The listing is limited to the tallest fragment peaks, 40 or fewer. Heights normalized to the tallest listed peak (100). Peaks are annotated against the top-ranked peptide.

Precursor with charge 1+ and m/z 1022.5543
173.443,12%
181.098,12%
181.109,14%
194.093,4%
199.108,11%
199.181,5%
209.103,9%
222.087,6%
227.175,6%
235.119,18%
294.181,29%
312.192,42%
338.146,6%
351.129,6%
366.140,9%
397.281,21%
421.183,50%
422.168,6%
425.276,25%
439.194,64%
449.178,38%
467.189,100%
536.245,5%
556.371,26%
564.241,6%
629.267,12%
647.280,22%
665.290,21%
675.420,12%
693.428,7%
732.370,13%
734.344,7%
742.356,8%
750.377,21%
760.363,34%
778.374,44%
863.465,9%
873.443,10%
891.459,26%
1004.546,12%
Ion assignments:
* 181.098 = internal PT-H2O
* 181.109 = internal AH-CO
* 199.108 = internal PT
* 209.103 = internal AH
* 227.175 = y2-H2O
* 235.119 = internal HP
* 294.181 = internal PTL-H2O
* 312.192 = internal PTL
* 338.146 = internal EAH
* 425.276 = internal PTLI
* 439.194 = a4
* 449.178 = b4-H2O
* 467.189 = b4
* 536.245 = a5
* 556.371 = y5
* 564.241 = b5
* 647.280 = b6-H2O
* 665.290 = b6
* 675.420 = y6-H2O
* 693.428 = y6
* 750.377 = a7
* 760.363 = b7-H2O
* 778.374 = b7
* 863.465 = a8
* 873.443 = b8-H2O
* 891.459 = b8
* 1004.546 = prec-H2O
Candidate: EEAHPTLII - 99%
Elemental formula: C46H75N11O15 | Error: +2.6 ppm | Explained intensity: 80% | Bond coverage: 6 of 8 | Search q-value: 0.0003 | From protein: Sorting nexin-7 (SNX7, Q9UNH6) | Protein's organism: Homo sapiens

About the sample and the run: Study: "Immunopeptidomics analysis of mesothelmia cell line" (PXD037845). Derived from Homo sapiens. Keep in mind that nobody digested this sample with a protease before measuring it. Measurements were performed with Orbitrap Fusion as the instrument.